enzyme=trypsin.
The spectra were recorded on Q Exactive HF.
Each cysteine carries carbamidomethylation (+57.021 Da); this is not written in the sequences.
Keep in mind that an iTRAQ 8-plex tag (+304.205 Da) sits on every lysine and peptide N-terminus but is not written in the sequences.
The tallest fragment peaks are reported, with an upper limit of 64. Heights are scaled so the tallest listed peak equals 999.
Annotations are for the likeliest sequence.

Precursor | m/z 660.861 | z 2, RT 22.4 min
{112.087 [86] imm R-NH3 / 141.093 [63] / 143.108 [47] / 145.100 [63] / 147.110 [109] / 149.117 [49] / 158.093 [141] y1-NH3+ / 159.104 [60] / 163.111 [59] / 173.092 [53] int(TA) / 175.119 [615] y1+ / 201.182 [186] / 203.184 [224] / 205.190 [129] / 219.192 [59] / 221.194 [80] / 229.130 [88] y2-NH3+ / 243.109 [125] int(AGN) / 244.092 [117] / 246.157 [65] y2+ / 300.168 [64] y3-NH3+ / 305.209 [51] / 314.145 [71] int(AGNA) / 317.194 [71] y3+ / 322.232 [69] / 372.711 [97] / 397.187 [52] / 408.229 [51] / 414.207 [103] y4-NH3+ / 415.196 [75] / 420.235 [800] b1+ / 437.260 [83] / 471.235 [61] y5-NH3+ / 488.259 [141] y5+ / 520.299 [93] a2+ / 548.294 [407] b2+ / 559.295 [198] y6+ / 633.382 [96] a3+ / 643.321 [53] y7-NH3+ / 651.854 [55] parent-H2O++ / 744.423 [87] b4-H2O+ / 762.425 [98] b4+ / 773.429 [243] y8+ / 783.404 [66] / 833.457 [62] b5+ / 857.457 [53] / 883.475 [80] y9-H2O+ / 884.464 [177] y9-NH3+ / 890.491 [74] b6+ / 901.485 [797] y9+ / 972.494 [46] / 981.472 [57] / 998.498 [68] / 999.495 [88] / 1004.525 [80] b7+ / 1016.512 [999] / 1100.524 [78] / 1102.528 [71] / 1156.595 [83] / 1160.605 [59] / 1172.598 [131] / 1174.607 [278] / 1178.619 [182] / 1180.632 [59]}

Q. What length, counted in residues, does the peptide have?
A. A total of 10 residues.

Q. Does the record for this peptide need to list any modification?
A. No modifications to list.

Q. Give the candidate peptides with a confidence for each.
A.
- DQITAGNAAR: 99%